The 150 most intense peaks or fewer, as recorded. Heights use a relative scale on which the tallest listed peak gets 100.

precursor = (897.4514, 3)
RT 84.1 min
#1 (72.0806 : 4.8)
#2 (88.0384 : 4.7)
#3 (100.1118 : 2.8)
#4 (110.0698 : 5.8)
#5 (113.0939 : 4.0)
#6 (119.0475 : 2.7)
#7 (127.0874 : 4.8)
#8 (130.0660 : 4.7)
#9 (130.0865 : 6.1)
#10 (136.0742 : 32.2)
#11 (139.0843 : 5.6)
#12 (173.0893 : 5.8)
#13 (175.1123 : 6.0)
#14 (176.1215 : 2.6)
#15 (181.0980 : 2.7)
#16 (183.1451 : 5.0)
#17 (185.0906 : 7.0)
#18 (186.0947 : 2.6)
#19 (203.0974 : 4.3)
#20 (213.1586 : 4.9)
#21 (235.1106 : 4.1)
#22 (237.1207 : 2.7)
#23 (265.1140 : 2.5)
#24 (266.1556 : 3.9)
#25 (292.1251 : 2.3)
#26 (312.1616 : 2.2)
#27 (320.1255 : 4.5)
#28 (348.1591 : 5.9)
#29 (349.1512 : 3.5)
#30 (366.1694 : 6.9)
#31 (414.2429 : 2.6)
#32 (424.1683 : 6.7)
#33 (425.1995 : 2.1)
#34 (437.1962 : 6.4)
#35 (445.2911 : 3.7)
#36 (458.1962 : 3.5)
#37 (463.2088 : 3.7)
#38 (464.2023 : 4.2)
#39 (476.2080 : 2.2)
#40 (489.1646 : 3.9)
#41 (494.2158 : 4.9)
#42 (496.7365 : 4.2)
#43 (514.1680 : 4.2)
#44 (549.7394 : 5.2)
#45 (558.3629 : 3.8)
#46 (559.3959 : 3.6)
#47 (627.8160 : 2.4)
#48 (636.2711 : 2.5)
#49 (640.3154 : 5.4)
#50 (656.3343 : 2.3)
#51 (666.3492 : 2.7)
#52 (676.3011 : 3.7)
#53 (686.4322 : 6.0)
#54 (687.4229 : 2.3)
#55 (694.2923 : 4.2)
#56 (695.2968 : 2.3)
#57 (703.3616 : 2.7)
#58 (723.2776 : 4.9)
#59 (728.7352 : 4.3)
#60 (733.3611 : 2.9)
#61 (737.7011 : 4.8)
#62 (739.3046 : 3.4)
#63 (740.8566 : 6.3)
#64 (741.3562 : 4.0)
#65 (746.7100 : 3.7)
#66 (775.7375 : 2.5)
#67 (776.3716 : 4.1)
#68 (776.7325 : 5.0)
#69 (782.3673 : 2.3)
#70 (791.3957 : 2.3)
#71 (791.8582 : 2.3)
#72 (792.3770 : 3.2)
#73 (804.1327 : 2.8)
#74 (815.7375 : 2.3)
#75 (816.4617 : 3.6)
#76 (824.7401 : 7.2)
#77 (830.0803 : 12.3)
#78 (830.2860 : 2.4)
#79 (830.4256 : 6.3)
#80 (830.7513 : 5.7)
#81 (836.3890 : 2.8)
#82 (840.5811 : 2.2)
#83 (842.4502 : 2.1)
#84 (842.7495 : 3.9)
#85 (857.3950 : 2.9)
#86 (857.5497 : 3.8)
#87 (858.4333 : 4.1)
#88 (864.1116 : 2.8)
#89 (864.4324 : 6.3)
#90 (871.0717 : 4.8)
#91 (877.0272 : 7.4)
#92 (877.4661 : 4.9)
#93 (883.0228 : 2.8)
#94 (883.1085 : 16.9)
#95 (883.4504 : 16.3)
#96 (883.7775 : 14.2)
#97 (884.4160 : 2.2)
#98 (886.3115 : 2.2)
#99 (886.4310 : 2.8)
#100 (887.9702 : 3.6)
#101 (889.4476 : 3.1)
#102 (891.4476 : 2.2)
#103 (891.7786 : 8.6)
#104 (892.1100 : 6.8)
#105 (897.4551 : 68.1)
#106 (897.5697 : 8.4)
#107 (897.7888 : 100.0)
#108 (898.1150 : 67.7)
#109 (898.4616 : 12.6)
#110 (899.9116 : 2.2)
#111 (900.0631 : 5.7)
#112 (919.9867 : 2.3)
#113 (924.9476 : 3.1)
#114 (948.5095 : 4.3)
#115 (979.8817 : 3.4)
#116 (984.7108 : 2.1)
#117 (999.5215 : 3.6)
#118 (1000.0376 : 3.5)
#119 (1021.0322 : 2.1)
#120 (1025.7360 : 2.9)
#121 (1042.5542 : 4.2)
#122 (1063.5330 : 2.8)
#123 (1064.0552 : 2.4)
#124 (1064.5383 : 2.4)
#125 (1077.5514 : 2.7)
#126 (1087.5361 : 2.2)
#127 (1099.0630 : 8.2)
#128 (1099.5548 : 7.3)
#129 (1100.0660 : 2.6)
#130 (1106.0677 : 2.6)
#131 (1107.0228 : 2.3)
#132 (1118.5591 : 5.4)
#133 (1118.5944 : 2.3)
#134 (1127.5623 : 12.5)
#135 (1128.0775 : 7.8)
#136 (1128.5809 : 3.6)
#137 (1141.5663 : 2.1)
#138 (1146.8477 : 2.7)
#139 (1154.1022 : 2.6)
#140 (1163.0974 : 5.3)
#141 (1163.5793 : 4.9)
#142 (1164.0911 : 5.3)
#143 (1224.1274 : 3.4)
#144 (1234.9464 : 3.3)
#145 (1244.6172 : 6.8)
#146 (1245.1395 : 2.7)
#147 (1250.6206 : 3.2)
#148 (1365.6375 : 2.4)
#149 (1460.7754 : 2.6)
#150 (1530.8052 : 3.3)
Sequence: TTYAGAETGHQLLHTMYEQLVK(carb)R
Confidence: 0.85
Close rivals: none of these 0.15
Monoisotopic mass: 2689.3282 Da
Share of listed intensity explained: 23%
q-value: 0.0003
Protein match: succinate dehydrogenase (sdhA, I3R8D5)
Species: Haloferax mediterranei
Residues whose order the peaks leave open: H10-L12, L13-H14, M16-E18, V21-R23
Peak labels: 445.29: y_3, 558.36: y_4, 686.43: y_5, 1460.78: y_11, 919.99: y_14++, 948.51: y_15++, 1063.53: y_17++, 1099.06: y_18++, 1127.56: y_19++, 1163.10: y_20++, 1244.62: y_21++, 830.08: y_21+++, 203.10: b_2, 366.17: b_3, 437.20: b_4, 494.22: b_5, 694.29: b_7, 740.86: b_14++, 791.40: b_15++, 842.45: y_13-H2O++, 1118.56: y_19-H2O++, 1154.10: y_20-H2O++, 185.09: b_2-H2O, 348.16: b_3-H2O, 476.21: b_5-H2O, 676.30: b_7-H2O, 782.37: b_15-H2O++, 891.45: prec-H2O+++, 891.78: prec-NH3+++, 292.13: int. YAG, 72.08: imm(V), 110.07: imm(H), 136.07: imm(Y), 695.30: b_7 isotope, 741.36: b_14++ isotope, 892.11: prec-NH3+++ isotope

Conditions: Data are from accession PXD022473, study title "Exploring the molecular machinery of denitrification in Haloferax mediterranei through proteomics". Material from Haloferax mediterranei ATCC 33500 was analysed. The sample: strain: R-4 (ATCC 33500); material: membrane fraction (detergent micelles); genotype: wild type; treatment: anaerobic with 50 mM nitrate (denitrifying); time: 6 days anaerobic incubation; medium: 20% salt water with 0.5% yeast extract; extract: Triton X-100 solubilised membrane proteins; method: reversed-phase peptide LC, positive ESI QTOF, Auto MS/MS. The proteins were cleaved with trypsin. Ion dissociation was performed by CID.